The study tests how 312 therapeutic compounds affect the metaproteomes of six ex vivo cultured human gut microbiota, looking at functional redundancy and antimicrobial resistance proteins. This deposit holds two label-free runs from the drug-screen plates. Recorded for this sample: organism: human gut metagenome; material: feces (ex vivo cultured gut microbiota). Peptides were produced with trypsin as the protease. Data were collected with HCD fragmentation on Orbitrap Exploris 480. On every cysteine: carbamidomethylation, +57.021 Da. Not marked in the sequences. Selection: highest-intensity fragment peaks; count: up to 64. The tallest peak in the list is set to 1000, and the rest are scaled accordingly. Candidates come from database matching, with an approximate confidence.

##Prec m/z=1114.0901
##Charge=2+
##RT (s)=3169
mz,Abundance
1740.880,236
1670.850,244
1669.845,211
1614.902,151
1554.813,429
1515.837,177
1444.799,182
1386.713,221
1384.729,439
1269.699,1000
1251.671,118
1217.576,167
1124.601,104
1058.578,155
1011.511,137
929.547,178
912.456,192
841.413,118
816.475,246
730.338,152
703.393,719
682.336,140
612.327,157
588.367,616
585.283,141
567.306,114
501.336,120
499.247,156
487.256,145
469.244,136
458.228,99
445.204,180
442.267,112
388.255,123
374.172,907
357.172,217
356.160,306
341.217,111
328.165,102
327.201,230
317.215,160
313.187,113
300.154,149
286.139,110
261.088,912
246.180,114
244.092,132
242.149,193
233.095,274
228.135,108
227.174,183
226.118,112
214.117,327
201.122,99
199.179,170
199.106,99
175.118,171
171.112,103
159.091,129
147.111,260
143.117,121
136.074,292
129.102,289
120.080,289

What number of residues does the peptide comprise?
Number of residues: 21.

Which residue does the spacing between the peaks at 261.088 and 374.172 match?
gap=113.084; residue=leucine or isoleucine (L/I); residue mass=113.084

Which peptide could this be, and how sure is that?
EMLIADGIDPNELLN[Deamidated]SLAAVK (fairly confident, 90%)

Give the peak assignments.
129.102 -> y1-18, 143.117 -> internal GI-28, 147.111 -> y1, 171.112 -> internal GI, 199.179 -> internal LI-28, 201.122 -> internal SL, 227.174 -> internal LI, 233.095 -> a2, 242.149 -> internal AAV, 244.092 -> internal NE, 246.180 -> y2, 261.088 -> b2, 286.139 -> internal DGI, 300.154 -> internal IAD, 317.215 -> y3, 356.160 -> b3-18, 357.172 -> internal NEL, 374.172 -> b3, 388.255 -> y4, 469.244 -> b4-18, 487.256 -> b4, 501.336 -> y5, 567.306 -> internal PNELL, 588.367 -> y6, 682.336 -> internal PNELLN[Deamidated], 703.393 -> y7, 730.338 -> b7, 816.475 -> y8, 929.547 -> y9, 1251.671 -> y12-18, 1269.699 -> y12, 1384.729 -> y13, 1554.813 -> y15, 1669.845 -> y16, 1670.850 -> y16 13C, 1740.880 -> y17

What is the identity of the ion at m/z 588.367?
The ion y6 accounts for m/z 588.367: the last 6 residues (SLAAVK), charge 1+.

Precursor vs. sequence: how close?
The error is +9.1 ppm, given a calculated m/z of 1114.0800.

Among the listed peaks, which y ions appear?
y1, y2, y3, y4, y5, y6, y7, y8, y9, y12, y13, y15, y16 and y17.

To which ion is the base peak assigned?
m/z 1269.699 is y12: the last 12 residues (PNELLNSLAAVK), charge 1+.